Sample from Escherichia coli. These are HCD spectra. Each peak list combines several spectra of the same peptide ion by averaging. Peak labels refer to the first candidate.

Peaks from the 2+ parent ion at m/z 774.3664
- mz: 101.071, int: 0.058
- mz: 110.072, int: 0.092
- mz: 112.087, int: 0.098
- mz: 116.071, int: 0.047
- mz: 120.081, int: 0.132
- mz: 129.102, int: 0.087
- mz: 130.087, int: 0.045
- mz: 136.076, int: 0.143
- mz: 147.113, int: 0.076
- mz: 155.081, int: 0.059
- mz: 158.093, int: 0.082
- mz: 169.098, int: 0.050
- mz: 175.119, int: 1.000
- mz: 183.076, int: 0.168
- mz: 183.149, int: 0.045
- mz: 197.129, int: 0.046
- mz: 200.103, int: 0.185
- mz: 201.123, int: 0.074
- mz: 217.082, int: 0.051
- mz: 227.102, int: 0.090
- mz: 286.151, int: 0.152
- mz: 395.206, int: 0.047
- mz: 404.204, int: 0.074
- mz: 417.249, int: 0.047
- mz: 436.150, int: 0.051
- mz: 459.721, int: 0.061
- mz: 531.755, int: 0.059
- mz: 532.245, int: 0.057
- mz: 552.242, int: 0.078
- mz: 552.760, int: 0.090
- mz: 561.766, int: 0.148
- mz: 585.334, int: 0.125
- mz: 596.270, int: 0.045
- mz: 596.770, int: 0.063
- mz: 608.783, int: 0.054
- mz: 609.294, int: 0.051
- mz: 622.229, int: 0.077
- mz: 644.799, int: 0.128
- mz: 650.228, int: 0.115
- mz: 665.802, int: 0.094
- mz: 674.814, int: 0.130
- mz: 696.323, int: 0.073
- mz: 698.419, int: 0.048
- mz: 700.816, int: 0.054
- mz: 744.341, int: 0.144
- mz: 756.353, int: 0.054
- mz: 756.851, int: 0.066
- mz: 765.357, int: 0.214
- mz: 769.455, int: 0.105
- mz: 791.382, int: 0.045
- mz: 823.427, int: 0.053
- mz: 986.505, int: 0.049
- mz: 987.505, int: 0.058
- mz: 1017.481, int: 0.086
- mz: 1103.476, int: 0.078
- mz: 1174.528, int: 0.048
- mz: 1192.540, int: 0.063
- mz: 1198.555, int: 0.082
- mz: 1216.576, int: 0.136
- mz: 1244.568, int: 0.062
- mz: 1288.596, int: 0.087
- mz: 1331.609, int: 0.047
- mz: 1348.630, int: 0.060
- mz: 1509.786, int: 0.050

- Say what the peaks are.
  y1 at 175.119, y3 at 417.249, y5 at 585.334, y6 at 698.419, y7 at 769.455, y11 at 1348.630, y11^2 at 674.814, b2 at 200.103, b5 at 650.228, b11 at 1244.568, y1-NH3 at 158.093, y2-H2O at 286.151, y11-NH3 at 1331.609, b2-NH3 at 183.076, a5 at 622.229, a11 at 1216.576, prec-H2O^2 at 765.357, PA internal at 169.098, Imm-Q at 101.071, Imm-R-NH3 at 112.087

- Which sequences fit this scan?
  AQPEWEALPAIER and a potassium ion in place of a proton (+37.956 Da), position not fixed by the fragments
ID confidence: 99%

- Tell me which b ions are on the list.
  b2, b5 and b11.

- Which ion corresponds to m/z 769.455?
  You are looking at y7 at m/z 769.455, which corresponds to the last 7 residues (ALPAIER), charge 1+.

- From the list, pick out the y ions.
  y1, y3, y5, y6, y7 and y11.